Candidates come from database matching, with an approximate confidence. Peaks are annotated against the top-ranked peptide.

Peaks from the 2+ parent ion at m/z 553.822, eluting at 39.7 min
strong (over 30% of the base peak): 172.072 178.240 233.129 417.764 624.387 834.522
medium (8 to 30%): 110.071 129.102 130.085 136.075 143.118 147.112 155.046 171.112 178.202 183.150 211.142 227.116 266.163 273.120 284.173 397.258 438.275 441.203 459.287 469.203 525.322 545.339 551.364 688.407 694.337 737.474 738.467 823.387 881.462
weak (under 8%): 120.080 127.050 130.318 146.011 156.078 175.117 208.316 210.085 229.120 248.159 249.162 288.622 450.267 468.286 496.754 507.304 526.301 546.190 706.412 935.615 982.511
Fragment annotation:
- y7, 834.522
- b2, 172.072
- y7²⁺, 417.764
- y5, 624.387
- y6, 737.474
- b3, 273.120
- y2, 284.173
- y8-H2O²⁺, 459.287
- y4, 525.322
- y1, 147.112
- b2-NH3, 155.046
- y2-H2O, 266.163
- y1-H2O, 129.102
- imm. H, 110.071
- int(PLVQ), 438.275
- y3, 397.258
- y1-NH3, 130.085
- y4-H2O, 507.304
- y8²⁺, 468.286
Peptide call: GNTPLVQLHK [firm]
Formula: C49H83N15O14 | Explained intensity: 52% | Cleavages seen: 8 of 9 | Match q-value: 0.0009 | Observed mass: 1105.629 Da | Peptide ends: one end was not made by the enzyme

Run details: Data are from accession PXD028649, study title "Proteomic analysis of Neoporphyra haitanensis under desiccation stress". This sample is of Pyropia haitanensis origin. The sample: material: thalli; treatment: desiccation to 5% relative water content. Digestion protease: trypsin. Tandem mass spectra were obtained on Orbitrap Fusion Lumos by means of HCD fragmentation.